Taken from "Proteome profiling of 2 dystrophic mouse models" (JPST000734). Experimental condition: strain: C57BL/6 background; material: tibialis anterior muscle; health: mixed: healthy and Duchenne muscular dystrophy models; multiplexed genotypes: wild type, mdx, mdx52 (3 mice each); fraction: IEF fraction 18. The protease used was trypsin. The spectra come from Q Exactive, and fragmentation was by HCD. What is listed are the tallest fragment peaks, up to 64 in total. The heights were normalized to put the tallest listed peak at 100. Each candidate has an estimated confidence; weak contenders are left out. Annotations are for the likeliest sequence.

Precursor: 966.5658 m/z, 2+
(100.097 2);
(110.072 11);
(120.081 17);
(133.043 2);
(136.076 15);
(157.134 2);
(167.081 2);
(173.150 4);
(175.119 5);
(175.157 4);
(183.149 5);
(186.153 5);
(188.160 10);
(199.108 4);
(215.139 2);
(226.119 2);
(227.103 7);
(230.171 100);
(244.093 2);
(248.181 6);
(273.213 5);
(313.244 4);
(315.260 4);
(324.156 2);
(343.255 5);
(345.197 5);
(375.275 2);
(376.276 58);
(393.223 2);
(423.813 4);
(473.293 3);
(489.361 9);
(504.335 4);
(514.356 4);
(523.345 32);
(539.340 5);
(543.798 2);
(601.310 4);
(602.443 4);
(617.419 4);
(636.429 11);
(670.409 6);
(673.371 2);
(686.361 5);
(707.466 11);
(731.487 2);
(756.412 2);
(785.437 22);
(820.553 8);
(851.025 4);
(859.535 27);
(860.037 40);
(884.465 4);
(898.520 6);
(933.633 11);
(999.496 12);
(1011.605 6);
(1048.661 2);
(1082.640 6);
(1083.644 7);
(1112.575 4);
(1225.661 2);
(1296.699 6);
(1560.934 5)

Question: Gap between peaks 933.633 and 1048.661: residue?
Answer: The two peaks differ by 115.028; this matches aspartate (D), residue mass 115.027.

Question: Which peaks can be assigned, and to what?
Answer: 376.276 (y1), 523.345 (y2), 636.429 (y3), 707.466 (y4), 820.553 (y5), 933.633 (y6), 1048.661 (y7), 859.535 (y11^2+), 756.412 (b5), 884.465 (b6), 999.496 (b7), 1112.575 (b8), 1225.661 (b9), 1296.699 (b10), 851.025 (y11-NH3^2+), 670.409 (int(PSK(tmt)Q)), 785.437 (int(PSK(tmt)QD)), 898.520 (int(PSK(tmt)QDI)), 120.081 (imm F), 230.171 (intact tag), 860.037 (y11^2+ 13C)

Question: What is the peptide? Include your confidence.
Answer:
1. (ac)-GDPSK(tmt)QDILAIFK(tmt): 0.99

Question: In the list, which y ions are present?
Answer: y1, y2, y3, y4, y5, y6, y7 and y11.

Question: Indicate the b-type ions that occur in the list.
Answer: b5, b6, b7, b8, b9 and b10.